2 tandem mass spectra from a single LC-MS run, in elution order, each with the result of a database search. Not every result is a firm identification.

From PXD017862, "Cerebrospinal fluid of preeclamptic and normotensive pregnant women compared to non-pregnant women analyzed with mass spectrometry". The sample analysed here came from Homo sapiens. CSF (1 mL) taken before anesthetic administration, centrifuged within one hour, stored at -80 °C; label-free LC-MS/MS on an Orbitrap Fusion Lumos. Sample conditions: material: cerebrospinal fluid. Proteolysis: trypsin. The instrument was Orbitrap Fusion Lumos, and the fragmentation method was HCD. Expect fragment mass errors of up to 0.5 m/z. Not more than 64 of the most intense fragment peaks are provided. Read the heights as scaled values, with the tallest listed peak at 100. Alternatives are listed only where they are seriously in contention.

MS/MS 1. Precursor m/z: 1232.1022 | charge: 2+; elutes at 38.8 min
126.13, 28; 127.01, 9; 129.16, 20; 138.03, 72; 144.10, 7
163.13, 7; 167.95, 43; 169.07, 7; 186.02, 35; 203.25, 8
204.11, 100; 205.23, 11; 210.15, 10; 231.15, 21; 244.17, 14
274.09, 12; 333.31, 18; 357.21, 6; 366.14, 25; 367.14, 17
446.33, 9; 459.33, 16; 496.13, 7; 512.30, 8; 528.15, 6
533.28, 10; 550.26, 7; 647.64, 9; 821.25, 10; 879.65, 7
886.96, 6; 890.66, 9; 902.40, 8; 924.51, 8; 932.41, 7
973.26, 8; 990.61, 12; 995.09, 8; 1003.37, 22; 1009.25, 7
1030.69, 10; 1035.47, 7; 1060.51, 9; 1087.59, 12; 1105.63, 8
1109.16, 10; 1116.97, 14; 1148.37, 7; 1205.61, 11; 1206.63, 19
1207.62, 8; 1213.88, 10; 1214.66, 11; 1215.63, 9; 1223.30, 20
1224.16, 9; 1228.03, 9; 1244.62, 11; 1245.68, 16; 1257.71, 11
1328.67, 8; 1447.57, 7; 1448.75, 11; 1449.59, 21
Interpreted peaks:
- y3, 333.31
- y4, 446.33
- y5, 533.28
- y9, 990.61
- y10, 1105.63
- y11, 1206.63
- y16++, 890.66
- y18++, 1003.37
- y19++, 1060.51
- b2, 231.15
- b4, 459.33
- b9, 1030.69
- b11, 1257.71
- y1-H2O, 129.16
- y10-H2O, 1087.59
- a2, 203.25
- parent-H2O++, 1223.30
- y11 isotope, 1207.62
Candidate: TEIDKPSQMQVTDVQ[+0.9840]DNSISVK
Conf.: high
Alternative assignments: TEIDKPSQMQVTDVQDN[+0.9840]SISVK, very low
These differ only in where the modification sits.
Modifications: deamidation on Q15
Bond coverage: 11 of 21
Protein: Fibronectin (FN1, P02751)
Location: 1631-1652

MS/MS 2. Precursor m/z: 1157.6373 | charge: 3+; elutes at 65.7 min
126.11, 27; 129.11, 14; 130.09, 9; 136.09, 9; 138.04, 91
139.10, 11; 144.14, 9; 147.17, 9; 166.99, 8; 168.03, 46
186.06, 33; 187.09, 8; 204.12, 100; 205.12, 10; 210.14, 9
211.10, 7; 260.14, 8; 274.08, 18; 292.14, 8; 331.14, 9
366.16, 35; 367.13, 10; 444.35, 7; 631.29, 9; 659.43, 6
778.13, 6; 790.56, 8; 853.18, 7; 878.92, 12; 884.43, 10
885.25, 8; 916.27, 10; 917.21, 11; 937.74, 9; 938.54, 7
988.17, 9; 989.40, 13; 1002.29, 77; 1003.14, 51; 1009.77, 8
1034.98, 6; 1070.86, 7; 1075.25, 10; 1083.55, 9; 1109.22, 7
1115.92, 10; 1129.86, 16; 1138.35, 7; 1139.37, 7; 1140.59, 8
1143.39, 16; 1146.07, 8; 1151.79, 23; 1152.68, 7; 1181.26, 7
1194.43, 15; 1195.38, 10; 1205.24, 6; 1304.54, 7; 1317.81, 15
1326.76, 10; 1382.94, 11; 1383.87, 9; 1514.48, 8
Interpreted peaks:
- y1, 147.17
- y2, 260.14
- y3, 331.14
- y4, 444.35
- y9, 1083.55
- b12, 1317.81
- b12++, 659.43
- b18++, 937.74
- b19++, 1002.29
- b22++, 1129.86
- b23++, 1194.43
- b26++, 1382.94
- b28+++, 1009.77
- y1-H2O, 129.11
- y16++ or b25+++, 884.43
- Y immonium, 136.09
Candidate: EVVPRPRPGVTEATITGLEPGTEYTIYVIALK as its M+1 isotope
Conf.: low